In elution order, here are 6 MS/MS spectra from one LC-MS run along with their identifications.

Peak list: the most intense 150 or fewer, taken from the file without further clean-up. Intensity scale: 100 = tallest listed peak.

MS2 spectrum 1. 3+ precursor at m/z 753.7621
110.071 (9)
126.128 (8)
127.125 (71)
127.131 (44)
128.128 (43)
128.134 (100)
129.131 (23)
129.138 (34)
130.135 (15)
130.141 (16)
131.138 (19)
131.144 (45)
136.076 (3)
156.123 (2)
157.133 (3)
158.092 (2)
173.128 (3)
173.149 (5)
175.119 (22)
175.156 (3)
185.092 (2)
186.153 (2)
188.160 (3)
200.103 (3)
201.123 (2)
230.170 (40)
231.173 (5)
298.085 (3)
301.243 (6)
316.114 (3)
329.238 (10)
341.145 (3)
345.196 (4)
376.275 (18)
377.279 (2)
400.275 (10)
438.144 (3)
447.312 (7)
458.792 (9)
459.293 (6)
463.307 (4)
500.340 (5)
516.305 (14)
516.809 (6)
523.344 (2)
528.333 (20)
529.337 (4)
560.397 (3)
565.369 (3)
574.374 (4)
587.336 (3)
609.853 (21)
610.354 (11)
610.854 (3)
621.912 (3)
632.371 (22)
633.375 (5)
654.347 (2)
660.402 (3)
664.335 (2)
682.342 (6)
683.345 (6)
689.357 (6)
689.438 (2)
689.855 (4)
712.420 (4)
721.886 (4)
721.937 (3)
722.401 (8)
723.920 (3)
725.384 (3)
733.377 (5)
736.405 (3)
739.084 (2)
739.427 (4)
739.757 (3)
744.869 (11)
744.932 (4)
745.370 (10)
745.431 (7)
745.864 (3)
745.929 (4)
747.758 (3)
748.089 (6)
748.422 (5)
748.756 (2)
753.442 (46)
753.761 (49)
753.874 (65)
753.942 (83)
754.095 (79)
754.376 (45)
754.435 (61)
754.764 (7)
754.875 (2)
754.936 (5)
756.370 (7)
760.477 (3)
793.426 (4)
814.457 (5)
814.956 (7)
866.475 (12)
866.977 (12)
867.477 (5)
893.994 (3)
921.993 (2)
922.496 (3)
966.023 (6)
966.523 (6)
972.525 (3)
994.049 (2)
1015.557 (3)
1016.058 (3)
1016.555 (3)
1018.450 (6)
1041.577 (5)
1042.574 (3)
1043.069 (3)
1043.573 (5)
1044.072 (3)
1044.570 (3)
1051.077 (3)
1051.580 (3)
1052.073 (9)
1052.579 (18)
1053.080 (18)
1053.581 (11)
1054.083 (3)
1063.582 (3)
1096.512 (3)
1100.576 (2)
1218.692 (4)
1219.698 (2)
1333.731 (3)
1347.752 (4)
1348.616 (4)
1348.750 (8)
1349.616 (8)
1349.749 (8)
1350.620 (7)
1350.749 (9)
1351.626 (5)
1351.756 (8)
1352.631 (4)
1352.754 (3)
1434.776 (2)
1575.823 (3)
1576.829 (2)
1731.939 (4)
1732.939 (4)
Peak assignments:
tag reporter	126.128
tag reporter	127.125
tag reporter	127.131
tag reporter	128.128
tag reporter	128.134
tag reporter	129.131
tag reporter	129.138
tag reporter	130.135
tag reporter	130.141
tag reporter	131.138
tag reporter	131.144
y1-NH3	158.092
y1	175.119
whole tag	230.170
whole tag isotope	231.173
a1	301.243
b1	329.238
b2	400.275
a3	500.340
b3	528.333
b3 isotope	529.337
int. DNK[+229.1629]	587.336
y9++	609.853
y9++ isotope	610.354
y9++ 2nd isotope	610.854
y6	632.371
y6 isotope	633.375
b5	712.420
precursor-H2O+++	747.758
precursor-NH3+++	748.089
precursor-NH3+++ isotope	748.422
precursor-NH3+++ 2nd isotope	748.756
precursor+++	753.761
precursor+++ isotope	754.095
precursor+++ 2nd isotope	754.435
precursor+++ 3rd isotope	754.764
b11++	814.457
b11++ isotope	814.956
y14++	866.475
y14++ isotope	866.977
y14++ 2nd isotope	867.477
y15-NH3++	921.993
y15-NH3++ isotope	922.496
y16++	966.023
y16++ isotope	966.523
b8	1041.577
b8 isotope	1042.574
y9	1218.692
y9 isotope	1219.698
y10	1333.731
y11	1434.776
y14	1731.939
y14 isotope	1732.939
Shortlist:
1. [+229.1629]-VAQPSITDNK[+229.1629]DGTVTVR | 99%
Bonds covered: 9 of 16
Protein: Filamin-A (Flna, Q8BTM8)

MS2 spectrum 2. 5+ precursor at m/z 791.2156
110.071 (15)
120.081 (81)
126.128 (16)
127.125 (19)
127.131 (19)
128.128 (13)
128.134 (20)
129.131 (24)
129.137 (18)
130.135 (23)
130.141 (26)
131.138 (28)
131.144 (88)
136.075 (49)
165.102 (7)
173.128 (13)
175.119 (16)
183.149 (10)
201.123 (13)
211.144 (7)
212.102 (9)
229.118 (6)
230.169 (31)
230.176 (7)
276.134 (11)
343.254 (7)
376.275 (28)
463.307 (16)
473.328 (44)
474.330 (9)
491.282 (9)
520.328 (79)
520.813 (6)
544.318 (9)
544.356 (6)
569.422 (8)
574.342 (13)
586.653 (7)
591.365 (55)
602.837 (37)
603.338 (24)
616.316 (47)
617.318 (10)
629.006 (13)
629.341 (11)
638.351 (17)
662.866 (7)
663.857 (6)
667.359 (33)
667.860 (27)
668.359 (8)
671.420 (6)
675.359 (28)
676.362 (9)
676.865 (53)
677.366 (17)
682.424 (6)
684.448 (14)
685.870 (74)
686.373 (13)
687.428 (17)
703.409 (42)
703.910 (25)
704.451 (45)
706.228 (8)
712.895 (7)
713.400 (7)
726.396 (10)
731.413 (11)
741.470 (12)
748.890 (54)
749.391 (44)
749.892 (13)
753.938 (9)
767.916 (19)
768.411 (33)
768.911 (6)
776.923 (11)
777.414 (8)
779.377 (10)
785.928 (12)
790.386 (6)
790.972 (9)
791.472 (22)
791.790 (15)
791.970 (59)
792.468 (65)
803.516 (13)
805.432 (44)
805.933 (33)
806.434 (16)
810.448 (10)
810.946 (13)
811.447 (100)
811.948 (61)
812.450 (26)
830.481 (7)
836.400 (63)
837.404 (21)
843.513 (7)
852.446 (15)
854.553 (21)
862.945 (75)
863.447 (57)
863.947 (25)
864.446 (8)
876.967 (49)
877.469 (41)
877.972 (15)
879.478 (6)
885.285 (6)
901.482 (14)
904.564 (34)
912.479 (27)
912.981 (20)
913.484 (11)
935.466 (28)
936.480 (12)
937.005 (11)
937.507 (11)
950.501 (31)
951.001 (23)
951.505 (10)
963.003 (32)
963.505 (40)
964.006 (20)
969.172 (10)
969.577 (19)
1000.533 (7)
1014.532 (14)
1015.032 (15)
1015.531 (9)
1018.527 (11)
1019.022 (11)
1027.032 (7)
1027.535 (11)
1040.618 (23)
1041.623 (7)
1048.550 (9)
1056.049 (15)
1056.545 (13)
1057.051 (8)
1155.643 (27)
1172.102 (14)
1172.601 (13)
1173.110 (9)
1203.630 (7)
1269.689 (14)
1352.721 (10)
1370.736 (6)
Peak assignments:
imm. F	120.081
tag reporter	126.128
tag reporter	127.125
tag reporter	127.131
tag reporter	128.128
tag reporter	128.134
tag reporter	129.131
tag reporter	129.137
tag reporter	130.135
tag reporter	130.141
tag reporter	131.138
tag reporter	131.144
imm. Y	136.075
int. TV-CO	173.128
y1	175.119
int. TV	201.123
int. DL	229.118
whole tag	230.169
int. FQ	276.134
y5	544.318
int. K[+229.1629]TD	574.342
y9++	602.837
y9++ isotope	603.338
b4	616.316
b4 isotope	617.318
y10++	667.359
y10++ isotope	667.860
y10++ 2nd isotope	668.359
y6	675.359
y6 isotope	676.362
int. IK[+229.1629]TD	687.428
b9++	703.409
b9++ isotope	703.910
y11++	748.890
y11++ isotope	749.391
y11++ 2nd isotope	749.892
b10++	753.938
b5	779.377
y12++	805.432
y12++ isotope	805.933
y12++ 2nd isotope	806.434
b11++	811.447
b11++ isotope	811.948
b11++ 2nd isotope	812.450
b6	836.400
b6 isotope	837.404
y13++	862.945
y13++ isotope	863.447
y13++ 2nd isotope	863.947
y13++ 3rd isotope	864.446
b12++	876.967
b12++ isotope	877.469
b12++ 2nd isotope	877.972
y14++	912.479
y14++ isotope	912.981
y14++ 2nd isotope	913.484
b7	935.466
b13++	950.501
b13++ isotope	951.001
b13++ 2nd isotope	951.505
y15++	963.003
y15++ isotope	963.505
y15++ 2nd isotope	964.006
b14++	1014.532
b14++ isotope	1015.032
b14++ 2nd isotope	1015.531
y16-NH3++	1018.527
y16-NH3++ isotope	1019.022
y16++	1027.032
y16++ isotope	1027.535
b8	1048.550
b15-H2O++	1056.049
b15-H2O++ isotope	1056.545
b15-H2O++ 2nd isotope	1057.051
b17++	1172.102
b17++ isotope	1172.601
b17++ 2nd isotope	1173.110
Shortlist:
1. [+229.1629]-AAEDYGVIK[+229.1629]TDMFQTVDLYEGK[+229.1629]DMAAVQR | 99%
Bonds covered: 20 of 28
Protein: Transgelin (Tagln, P37804)

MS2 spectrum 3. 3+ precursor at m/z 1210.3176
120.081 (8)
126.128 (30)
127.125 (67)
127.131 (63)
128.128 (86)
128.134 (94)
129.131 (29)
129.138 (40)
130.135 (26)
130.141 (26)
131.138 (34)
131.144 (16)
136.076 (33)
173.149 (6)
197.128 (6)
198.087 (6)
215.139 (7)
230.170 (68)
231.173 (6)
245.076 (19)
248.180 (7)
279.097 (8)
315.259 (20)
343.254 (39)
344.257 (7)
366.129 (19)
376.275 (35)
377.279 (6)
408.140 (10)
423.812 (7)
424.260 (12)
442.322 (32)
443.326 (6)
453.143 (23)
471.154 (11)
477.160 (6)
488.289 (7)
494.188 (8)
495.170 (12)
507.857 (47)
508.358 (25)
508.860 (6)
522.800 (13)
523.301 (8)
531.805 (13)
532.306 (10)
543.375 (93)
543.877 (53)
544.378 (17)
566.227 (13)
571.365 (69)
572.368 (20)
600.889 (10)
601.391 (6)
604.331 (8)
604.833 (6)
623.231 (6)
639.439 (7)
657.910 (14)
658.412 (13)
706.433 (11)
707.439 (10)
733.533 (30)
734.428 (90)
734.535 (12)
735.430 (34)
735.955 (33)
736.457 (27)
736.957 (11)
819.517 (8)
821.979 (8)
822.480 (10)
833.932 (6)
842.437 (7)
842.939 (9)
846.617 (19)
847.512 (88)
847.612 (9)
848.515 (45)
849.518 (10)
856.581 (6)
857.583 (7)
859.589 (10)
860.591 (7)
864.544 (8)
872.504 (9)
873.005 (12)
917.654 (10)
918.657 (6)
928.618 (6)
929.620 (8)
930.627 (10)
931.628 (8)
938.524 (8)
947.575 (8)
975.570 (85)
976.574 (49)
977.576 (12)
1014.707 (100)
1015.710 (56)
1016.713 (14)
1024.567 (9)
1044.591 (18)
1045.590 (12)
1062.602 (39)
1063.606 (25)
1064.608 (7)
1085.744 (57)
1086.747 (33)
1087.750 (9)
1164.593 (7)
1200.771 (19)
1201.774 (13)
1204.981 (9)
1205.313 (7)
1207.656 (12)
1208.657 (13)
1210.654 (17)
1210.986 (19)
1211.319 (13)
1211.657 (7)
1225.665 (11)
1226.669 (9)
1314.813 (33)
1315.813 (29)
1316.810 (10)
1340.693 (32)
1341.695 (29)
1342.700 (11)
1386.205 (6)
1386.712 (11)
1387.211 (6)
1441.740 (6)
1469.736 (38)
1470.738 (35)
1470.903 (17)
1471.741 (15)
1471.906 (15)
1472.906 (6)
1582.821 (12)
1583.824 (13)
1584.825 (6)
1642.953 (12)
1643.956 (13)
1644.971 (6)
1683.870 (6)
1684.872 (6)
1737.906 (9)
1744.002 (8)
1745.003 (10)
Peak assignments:
tag reporter	126.128
tag reporter	127.125
tag reporter	127.131
tag reporter	128.128
tag reporter	128.134
tag reporter	129.131
tag reporter	129.138
tag reporter	130.135
tag reporter	130.141
tag reporter	131.138
tag reporter	131.144
imm. Y	136.076
int. IT-H2O	197.128
int. IT	215.139
whole tag	230.170
whole tag isotope	231.173
int. DE	245.076
int. YD	279.097
a1	315.259
b1	343.254
b1 isotope	344.257
int. SYD	366.129
y1	376.275
y1 isotope	377.279
int. YDE	408.140
y3++	423.812
b2	442.322
b2 isotope	443.326
int. QSYD	494.188
int. SYDE	495.170
y5++	507.857
y5++ isotope	508.358
y5++ 2nd isotope	508.860
y6++	543.375
y6++ isotope	543.877
y6++ 2nd isotope	544.378
b3	571.365
b3 isotope	572.368
y7++	600.889
y7++ isotope	601.391
int. PALK[+229.1629]	639.439
y8++	657.910
y8++ isotope	658.412
a4	706.433
a4 isotope	707.439
y2	733.533
b4	734.428
y2 isotope	734.535
b4 isotope	735.430
y10++	735.955
y10++ isotope	736.457
y10++ 2nd isotope	736.957
a5	819.517
y12++	821.979
y12++ isotope	822.480
y3	846.617
b5	847.512
b5 isotope	848.515
b5 2nd isotope	849.518
y13++	872.504
y13++ isotope	873.005
y4	917.654
y4 isotope	918.657
a6	947.575
b6	975.570
b6 isotope	976.574
b6 2nd isotope	977.576
y5	1014.707
y5 isotope	1015.710
y5 2nd isotope	1016.713
b7-H2O	1044.591
b7-H2O isotope	1045.590
b7	1062.602
b7 isotope	1063.606
b7 2nd isotope	1064.608
y6	1085.744
y6 isotope	1086.747
y6 2nd isotope	1087.750
y7	1200.771
y7 isotope	1201.774
b8-H2O	1207.656
b8-H2O isotope	1208.657
b8	1225.665
b8 isotope	1226.669
y8	1314.813
y8 isotope	1315.813
y8 2nd isotope	1316.810
b9	1340.693
b9 isotope	1341.695
b9 2nd isotope	1342.700
a10	1441.740
b10	1469.736
b10 isotope	1470.738
y10	1470.903
b10 2nd isotope	1471.741
y10 isotope	1471.906
y10 2nd isotope	1472.906
b11	1582.821
b11 isotope	1583.824
b11 2nd isotope	1584.825
y12	1642.953
y12 isotope	1643.956
y12 2nd isotope	1644.971
b12	1683.870
b12 isotope	1684.872
y13	1744.002
y13 isotope	1745.003
Shortlist:
1. [+229.1629]-IVEYLQSYDEITAMTGDGVNDAPALK[+229.1629]K[+229.1629] | 99%
Bonds covered: 23 of 26
Protein: Sarcoplasmic/endoplasmic reticulum calcium ATPase 1 (Atp2a1, Q8R429)

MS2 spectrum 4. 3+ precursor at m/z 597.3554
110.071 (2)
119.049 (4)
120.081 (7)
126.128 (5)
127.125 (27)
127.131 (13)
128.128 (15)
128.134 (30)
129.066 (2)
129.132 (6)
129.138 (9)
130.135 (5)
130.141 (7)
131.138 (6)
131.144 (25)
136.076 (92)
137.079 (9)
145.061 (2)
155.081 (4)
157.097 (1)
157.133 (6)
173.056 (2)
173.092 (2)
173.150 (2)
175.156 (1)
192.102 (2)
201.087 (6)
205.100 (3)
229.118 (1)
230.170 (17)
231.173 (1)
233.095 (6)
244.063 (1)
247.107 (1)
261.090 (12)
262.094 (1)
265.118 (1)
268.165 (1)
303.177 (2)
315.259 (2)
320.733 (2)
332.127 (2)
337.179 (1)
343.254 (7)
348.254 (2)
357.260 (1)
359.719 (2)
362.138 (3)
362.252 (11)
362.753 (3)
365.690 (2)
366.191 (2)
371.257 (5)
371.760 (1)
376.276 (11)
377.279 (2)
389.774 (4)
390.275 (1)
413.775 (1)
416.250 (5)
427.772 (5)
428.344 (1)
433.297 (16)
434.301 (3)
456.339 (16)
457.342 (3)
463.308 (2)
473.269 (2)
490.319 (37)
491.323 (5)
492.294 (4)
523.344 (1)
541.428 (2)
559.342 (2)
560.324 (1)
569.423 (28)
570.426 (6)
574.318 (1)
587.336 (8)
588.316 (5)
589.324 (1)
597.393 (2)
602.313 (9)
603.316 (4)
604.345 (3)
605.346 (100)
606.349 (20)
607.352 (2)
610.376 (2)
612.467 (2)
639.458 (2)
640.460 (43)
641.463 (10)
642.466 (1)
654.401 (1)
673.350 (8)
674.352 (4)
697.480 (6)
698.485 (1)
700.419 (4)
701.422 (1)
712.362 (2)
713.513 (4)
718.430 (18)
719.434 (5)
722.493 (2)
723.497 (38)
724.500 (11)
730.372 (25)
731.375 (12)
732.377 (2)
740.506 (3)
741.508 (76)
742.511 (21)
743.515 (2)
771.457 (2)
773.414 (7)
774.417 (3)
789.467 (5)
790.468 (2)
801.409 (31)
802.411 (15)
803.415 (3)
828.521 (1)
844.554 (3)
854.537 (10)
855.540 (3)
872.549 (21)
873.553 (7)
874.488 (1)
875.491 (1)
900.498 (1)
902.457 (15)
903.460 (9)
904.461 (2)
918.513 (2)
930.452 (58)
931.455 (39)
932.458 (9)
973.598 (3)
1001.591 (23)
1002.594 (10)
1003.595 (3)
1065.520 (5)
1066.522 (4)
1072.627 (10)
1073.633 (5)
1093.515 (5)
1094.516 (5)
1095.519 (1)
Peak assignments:
tag reporter	126.128
tag reporter	127.125
tag reporter	127.131
tag reporter	128.128
tag reporter	128.134
tag reporter	129.132
tag reporter	129.138
tag reporter	130.135
tag reporter	130.141
tag reporter	131.138
tag reporter	131.144
whole tag	230.170
whole tag isotope	231.173
a1	315.259
int. MEA	332.127
b1	343.254
int. TME	362.138
y1	376.276
y1 isotope	377.279
a2	428.344
y2	433.297
y2 isotope	434.301
b2	456.339
b2 isotope	457.342
y3	490.319
y3 isotope	491.323
a3	541.428
b3	569.423
b3 isotope	570.426
y4-NH3	587.336
y10-NH3++	602.313
a4	612.467
b4	640.460
b4 isotope	641.463
b4 2nd isotope	642.466
y5-NH3	700.419
y5-NH3 isotope	701.422
a5	713.513
b5-H2O	723.497
b5-H2O isotope	724.500
b5	741.508
b5 isotope	742.511
b5 2nd isotope	743.515
y6-NH3	771.457
a6	844.554
b6-H2O	854.537
b6-H2O isotope	855.540
b6	872.549
b6 isotope	873.553
y7-NH3	900.498
a7	973.598
b7	1001.591
b7 isotope	1002.594
b7 2nd isotope	1003.595
b8	1072.627
b8 isotope	1073.633
Shortlist:
1. [+229.1629]-LLLATMEALNGGK[+229.1629] selected as M+1 | 90%
Bonds covered: 11 of 12

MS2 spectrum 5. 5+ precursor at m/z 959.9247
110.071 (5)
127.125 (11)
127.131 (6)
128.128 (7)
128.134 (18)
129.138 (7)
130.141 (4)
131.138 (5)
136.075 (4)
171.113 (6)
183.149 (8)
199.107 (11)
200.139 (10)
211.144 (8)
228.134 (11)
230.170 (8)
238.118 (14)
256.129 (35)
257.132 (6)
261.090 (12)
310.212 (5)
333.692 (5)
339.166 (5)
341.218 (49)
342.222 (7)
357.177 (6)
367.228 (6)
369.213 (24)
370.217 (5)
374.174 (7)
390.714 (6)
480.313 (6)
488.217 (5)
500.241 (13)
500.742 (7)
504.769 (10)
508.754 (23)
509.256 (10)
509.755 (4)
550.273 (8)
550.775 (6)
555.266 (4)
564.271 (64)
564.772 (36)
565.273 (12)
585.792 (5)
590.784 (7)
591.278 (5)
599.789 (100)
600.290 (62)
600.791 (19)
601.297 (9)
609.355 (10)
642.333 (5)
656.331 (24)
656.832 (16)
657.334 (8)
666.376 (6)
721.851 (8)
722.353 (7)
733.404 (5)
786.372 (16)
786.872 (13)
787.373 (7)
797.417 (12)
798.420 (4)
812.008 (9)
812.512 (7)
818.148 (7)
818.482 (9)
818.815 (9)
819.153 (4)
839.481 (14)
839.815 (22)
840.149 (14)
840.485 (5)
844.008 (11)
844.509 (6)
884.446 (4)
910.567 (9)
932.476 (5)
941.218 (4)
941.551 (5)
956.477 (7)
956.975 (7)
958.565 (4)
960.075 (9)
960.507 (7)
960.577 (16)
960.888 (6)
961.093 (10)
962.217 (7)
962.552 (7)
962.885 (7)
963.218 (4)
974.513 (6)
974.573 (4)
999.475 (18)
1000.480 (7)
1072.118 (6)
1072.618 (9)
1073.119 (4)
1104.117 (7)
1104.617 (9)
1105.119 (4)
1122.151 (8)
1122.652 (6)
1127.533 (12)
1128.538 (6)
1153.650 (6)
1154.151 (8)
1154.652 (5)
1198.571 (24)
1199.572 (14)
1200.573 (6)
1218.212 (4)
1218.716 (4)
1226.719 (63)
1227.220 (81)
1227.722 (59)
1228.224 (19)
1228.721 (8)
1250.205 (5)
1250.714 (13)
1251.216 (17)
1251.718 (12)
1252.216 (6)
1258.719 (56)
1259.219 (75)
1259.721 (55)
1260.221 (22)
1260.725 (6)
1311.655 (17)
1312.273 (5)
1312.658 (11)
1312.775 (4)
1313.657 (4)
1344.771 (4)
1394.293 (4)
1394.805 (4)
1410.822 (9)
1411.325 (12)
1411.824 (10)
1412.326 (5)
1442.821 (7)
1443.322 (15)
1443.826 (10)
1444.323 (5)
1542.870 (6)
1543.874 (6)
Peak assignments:
imm. H	110.071
tag reporter	127.125
tag reporter	127.131
tag reporter	128.128
tag reporter	128.134
tag reporter	129.138
tag reporter	130.141
tag reporter	131.138
imm. Y	136.075
int. GI	171.113
int. LP-CO	183.149
int. PT	199.107
int. LN-CO	200.139
int. LP	211.144
int. LN	228.134
whole tag	230.170
int. PTG-H2O	238.118
int. PTG	256.129
int. PTG isotope	257.132
int. ME	261.090
int. PIV	310.212
b4++	333.692
int. ELN-H2O	339.166
int. LNL	341.218
int. LNL isotope	342.222
int. ELN	357.177
b1	367.228
int. LPTG	369.213
int. LPTG isotope	370.217
int. IME	374.174
b2	480.313
int. MELN	488.217
b7++	500.241
b7++ isotope	500.742
b8-H2O++	555.266
b8++	564.271
b8++ isotope	564.772
b8++ 2nd isotope	565.273
b9-H2O++	590.784
b9-NH3++	591.278
b9++	599.789
b9++ isotope	600.290
b9++ 2nd isotope	600.791
b9++ 3rd isotope	601.297
b3	609.355
b10++	656.331
b10++ isotope	656.832
b10++ 2nd isotope	657.334
b4	666.376
b11++	721.851
b11++ isotope	722.353
b12++	786.372
b12++ isotope	786.872
b12++ 2nd isotope	787.373
b5	797.417
b5 isotope	798.420
y10-CH4SO++	812.008
y10-CH4SO++ isotope	812.512
y17+++	839.481
y17+++ isotope	839.815
y17+++ 2nd isotope	840.149
y17+++ 3rd isotope	840.485
y10++	844.008
y10++ isotope	844.509
b6	884.446
y6-CH4SO	910.567
b15++	956.477
b15++ isotope	956.975
y21+++	962.217
y21+++ isotope	962.552
y21+++ 2nd isotope	962.885
y21+++ 3rd isotope	963.218
y6	974.573
b7	999.475
b7 isotope	1000.480
y14-CH4SO++	1072.118
y14-CH4SO++ isotope	1072.618
y14-CH4SO++ 2nd isotope	1073.119
y14++	1104.117
y14++ isotope	1104.617
y14++ 2nd isotope	1105.119
b8	1127.533
b8 isotope	1128.538
y15++	1153.650
y15++ isotope	1154.151
y15++ 2nd isotope	1154.652
b9	1198.571
b9 isotope	1199.572
b9 2nd isotope	1200.573
y17-CH4SO++	1226.719
y17-CH4SO++ isotope	1227.220
y17-CH4SO++ 2nd isotope	1227.722
y17-CH4SO++ 3rd isotope	1228.224
y17-NH3++	1250.205
y17-NH3++ isotope	1250.714
y17-NH3++ 2nd isotope	1251.216
y17-NH3++ 3rd isotope	1251.718
y17++	1258.719
y17++ isotope	1259.219
y17++ 2nd isotope	1259.721
y17++ 3rd isotope	1260.221
b10	1311.655
b10 isotope	1312.658
b10 2nd isotope	1313.657
y20++	1394.293
y20++ isotope	1394.805
y21-CH4SO++	1410.822
y21-CH4SO++ isotope	1411.325
y21-CH4SO++ 2nd isotope	1411.824
y21-CH4SO++ 3rd isotope	1412.326
y21++	1442.821
y21++ isotope	1443.322
y21++ 2nd isotope	1443.826
y21++ 3rd isotope	1444.323
Shortlist:
1. [+229.1629]-HLEGMSDQAIMELNLPTGIPIVYELDQNLK[+229.1629]PTK[+229.1629]PM[+15.9949]R | 99%
Bonds covered: 19 of 35
Protein: Phosphoglycerate mutase 2 (Pgam2, O70250)

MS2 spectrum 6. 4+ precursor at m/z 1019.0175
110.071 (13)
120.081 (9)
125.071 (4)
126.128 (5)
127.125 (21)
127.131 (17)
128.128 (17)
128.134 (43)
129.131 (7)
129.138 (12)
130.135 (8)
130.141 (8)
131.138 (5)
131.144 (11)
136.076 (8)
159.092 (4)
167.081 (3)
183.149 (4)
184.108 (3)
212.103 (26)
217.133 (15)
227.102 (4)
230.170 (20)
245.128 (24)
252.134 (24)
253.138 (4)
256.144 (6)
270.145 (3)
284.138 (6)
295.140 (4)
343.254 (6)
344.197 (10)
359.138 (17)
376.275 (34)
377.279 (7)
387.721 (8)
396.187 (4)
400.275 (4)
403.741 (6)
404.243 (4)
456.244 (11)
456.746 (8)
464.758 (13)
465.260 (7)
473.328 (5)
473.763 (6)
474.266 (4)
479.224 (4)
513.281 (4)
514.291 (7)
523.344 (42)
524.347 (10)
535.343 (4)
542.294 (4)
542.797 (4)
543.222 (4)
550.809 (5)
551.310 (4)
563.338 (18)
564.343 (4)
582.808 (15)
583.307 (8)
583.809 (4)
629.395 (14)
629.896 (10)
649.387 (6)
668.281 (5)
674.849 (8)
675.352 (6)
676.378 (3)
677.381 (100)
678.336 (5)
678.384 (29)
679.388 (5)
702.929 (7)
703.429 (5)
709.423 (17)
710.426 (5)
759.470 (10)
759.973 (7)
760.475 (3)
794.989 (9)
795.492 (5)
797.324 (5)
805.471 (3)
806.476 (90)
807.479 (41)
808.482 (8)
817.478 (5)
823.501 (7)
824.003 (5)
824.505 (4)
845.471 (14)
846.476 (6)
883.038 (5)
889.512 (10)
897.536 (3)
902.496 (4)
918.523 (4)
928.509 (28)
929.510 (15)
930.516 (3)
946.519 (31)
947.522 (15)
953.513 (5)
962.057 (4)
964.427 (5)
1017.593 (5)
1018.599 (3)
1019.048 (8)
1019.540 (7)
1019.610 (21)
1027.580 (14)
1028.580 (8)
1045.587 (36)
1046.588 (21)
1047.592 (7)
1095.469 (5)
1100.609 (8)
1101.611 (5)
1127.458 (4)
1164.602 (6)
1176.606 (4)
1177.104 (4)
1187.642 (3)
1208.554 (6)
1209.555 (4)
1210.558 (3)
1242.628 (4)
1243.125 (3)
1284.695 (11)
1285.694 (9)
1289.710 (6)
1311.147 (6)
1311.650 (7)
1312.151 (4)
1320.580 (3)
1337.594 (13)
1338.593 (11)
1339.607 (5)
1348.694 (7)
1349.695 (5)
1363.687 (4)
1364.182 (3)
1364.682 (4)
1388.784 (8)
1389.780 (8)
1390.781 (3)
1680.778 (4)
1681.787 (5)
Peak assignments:
imm. H	110.071
imm. F	120.081
tag reporter	126.128
tag reporter	127.125
tag reporter	127.131
tag reporter	128.128
tag reporter	128.134
tag reporter	129.131
tag reporter	129.138
tag reporter	130.135
tag reporter	130.141
tag reporter	131.138
tag reporter	131.144
imm. Y	136.076
imm. W	159.092
int. NP-CO	184.108
int. NP	212.103
int. PF-CO	217.133
int. EP	227.102
whole tag	230.170
int. PF	245.128
int. PAT-H2O	252.134
int. PAT-H2O isotope	253.138
int. PW-CO	256.144
int. PAT	270.145
int. PW	284.138
b1	343.254
int. VPF	344.197
int. PNM[+15.9949]	359.138
y1	376.275
y1 isotope	377.279
int. PSPN	396.187
b2	400.275
y4++	403.741
y4++ isotope	404.243
y2	523.344
y2 isotope	524.347
a3	535.343
int. PSPNM[+15.9949]	543.222
y7-CH4SO++	550.809
y7-CH4SO++ isotope	551.310
b3	563.338
b3 isotope	564.343
y7++	582.808
y7++ isotope	583.307
y7++ 2nd isotope	583.809
a4	649.387
y9++	674.849
y9++ isotope	675.352
b4	677.381
int. PISGWH	678.336
b4 isotope	678.384
b4 2nd isotope	679.388
y3	709.423
y3 isotope	710.426
y4	806.476
y4 isotope	807.479
y4 2nd isotope	808.482
a6	817.478
b6	845.471
b6 isotope	846.476
y5-CH4SO	889.512
a7	918.523
b7-H2O	928.509
b7-H2O isotope	929.510
b7-H2O 2nd isotope	930.516
b7	946.519
b7 isotope	947.522
y5	953.513
a8	1017.593
a8 isotope	1018.599
b8-H2O	1027.580
b8-H2O isotope	1028.580
b8	1045.587
b8 isotope	1046.588
b8 2nd isotope	1047.592
y7-CH4SO	1100.609
y7-CH4SO isotope	1101.611
y7	1164.602
b20++	1176.606
b20++ isotope	1177.104
y8-CH4SO	1187.642
y9-CH4SO	1284.695
y9-CH4SO isotope	1285.694
b10	1289.710
y9	1348.694
y9 isotope	1349.695
b11	1388.784
b11 isotope	1389.780
b11 2nd isotope	1390.781
Shortlist:
1. [+229.1629]-IGYNPATVPFVPISGWHGDNMLEPSPNM[+15.9949]PWFK[+229.1629] | 99%
Bonds covered: 17 of 31
Protein: Elongation factor 1-alpha 2 (Eef1a2, P62631)

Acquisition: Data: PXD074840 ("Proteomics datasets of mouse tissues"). Species sampled: Mus musculus. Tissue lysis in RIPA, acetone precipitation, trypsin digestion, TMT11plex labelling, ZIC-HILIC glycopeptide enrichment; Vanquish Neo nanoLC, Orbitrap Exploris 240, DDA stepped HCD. Recorded for this sample: strain: C57BL/6N; sex: male and female mixed in TMT set. Proteins were subjected to digestion with trypsin. Setup: Orbitrap Exploris 240, HCD.